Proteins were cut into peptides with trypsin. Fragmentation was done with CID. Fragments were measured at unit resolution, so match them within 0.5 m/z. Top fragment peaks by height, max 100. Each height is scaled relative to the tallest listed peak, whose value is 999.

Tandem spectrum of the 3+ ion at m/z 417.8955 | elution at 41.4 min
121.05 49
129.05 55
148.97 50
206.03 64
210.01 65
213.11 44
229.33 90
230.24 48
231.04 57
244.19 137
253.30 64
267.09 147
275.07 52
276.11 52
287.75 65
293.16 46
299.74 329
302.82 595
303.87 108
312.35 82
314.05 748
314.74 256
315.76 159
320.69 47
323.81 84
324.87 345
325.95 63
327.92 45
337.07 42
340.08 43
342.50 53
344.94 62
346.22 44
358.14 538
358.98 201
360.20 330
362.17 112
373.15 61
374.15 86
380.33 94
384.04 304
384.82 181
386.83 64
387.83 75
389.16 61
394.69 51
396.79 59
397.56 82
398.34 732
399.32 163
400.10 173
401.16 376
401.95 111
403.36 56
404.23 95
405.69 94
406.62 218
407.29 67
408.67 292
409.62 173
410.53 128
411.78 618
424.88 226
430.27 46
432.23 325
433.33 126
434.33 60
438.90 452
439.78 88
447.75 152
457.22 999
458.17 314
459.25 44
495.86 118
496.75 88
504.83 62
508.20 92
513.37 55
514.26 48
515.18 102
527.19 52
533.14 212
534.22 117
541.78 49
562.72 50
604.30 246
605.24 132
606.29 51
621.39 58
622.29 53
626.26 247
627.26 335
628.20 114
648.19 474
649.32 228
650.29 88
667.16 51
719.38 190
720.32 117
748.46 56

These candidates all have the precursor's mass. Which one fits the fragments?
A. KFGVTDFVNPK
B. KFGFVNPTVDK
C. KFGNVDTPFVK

Chosen: A (KFGVTDFVNPK).

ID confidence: firm, 99%
Fragment ions: 244.19 y2+ +PK, 358.14 y3+ +N, 457.22 y4+ +V, 229.33 y4++, 604.30 y5+ +F, 302.82 y5++, 719.38 y6+ +D, 360.20 y6++, 276.11 b2+ +KF, 432.23 b4+ +GV, 267.09 b5++ +T, 648.19 b6+ +D, 324.87 b6++, 398.34 b7++ +F, 447.75 b8++ +V, 504.83 b9++ +N, 129.05 y1-H2O+, 495.86 b9-H2O++, 404.23 a4+, 411.78 precursor-H2O+++, 433.33 b4+ isotope, 458.17 y4+ isotope, 649.32 b6+ isotope